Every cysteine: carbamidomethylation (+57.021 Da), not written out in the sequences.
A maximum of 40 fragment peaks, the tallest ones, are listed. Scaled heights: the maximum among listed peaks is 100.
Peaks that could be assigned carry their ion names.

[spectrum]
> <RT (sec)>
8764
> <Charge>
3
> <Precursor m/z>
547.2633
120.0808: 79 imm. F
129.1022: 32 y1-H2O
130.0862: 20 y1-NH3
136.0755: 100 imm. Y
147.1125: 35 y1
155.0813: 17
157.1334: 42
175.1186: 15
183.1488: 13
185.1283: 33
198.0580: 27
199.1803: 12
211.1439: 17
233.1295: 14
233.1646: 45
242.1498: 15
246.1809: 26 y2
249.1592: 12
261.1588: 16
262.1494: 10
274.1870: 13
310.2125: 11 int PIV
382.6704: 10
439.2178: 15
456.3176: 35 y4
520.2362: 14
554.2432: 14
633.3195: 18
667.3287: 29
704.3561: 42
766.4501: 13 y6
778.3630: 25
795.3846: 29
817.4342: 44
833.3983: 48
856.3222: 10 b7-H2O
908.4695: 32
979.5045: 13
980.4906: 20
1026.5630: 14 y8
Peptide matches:
1. EAM[Oxidation]EHPYFYPIVK | 0.90
Modified residues: oxidation on M3
Calculated monoisotopic mass: 1638.7752 Da
Backbone bonds with an ion: 5 of 12
Measured neutral mass: 1638.768 Da
Residues whose order the peaks leave open: E1-H5, P6-Y7, F8-Y9, P10-I11
Probable co-eluting peptide: LFEALEESR, charge 2, m/z 547.28; its peaks: 175.1186 is y1; 261.1588 is b2; 262.1494 is y2; 520.2362 is y4; 633.3195 is y5; 704.3561 is y6; 833.3983 is y7

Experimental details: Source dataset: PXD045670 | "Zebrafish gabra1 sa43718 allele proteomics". Sample: Danio rerio. Proteins were cut into peptides with trypsin. Note that the instrument was Q Exactive.